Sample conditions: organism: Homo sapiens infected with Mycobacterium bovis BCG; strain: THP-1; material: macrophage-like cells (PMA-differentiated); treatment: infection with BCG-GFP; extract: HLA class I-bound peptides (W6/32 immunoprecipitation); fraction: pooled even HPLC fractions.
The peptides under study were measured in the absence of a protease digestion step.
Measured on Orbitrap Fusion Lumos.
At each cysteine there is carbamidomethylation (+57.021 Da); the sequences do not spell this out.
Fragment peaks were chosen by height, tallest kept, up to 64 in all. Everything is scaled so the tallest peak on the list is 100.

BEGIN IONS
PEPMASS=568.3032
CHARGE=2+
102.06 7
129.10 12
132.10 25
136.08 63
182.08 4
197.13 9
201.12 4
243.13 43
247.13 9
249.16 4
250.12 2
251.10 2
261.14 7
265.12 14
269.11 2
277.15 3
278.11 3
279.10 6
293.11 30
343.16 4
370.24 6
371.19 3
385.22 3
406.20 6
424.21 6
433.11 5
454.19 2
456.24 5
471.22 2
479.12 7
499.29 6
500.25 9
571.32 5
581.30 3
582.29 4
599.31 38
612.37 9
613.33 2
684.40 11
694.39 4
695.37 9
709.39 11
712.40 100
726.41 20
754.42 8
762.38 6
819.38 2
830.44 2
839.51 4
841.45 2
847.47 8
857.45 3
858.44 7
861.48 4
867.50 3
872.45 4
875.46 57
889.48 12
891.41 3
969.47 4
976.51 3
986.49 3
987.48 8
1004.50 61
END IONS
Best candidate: KQQDVIYEL
Confidence: almost certain
Chemical formula: C51H82N12O17; Calculated mass: 1134.5921 Da; Precursor mass error: -0.2 ppm; Cleavages seen: 6 of 8; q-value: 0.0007; Source protein: Rho guanine nucleotide exchange factor 2 (ARHGEF2, Q92974); Measured neutral mass: 1134.592 Da; Order taken from the database: K1-Q3
Interpreted peaks: 102.06 [Imm-E]; 132.10 [y1]; 136.08 [Imm-Y]; 243.13 [y2-H2O]; 249.16 [internal-IY-CO]; 261.14 [y2]; 265.12 [internal-YE-CO]; 277.15 [internal-IY]; 293.11 [internal-YE]; 343.16 [internal-QDV]; 385.22 [b3]; 406.20 [y3-H2O]; 424.21 [y3]; 456.24 [internal-QDVI]; 471.22 [internal-QQDV]; 500.25 [b4]; 571.32 [a5]; 581.30 [b5-H2O]; 582.29 [b5-NH3]; 599.31 [b5]; 684.40 [a6]; 694.39 [b6-H2O]; 695.37 [b6-NH3]; 712.40 [b6]; 847.47 [a7]; 857.45 [b7-H2O]; 858.44 [b7-NH3]; 875.46 [b7]; 976.51 [a8]; 986.49 [b8-H2O]; 987.48 [b8-NH3]; 1004.50 [b8]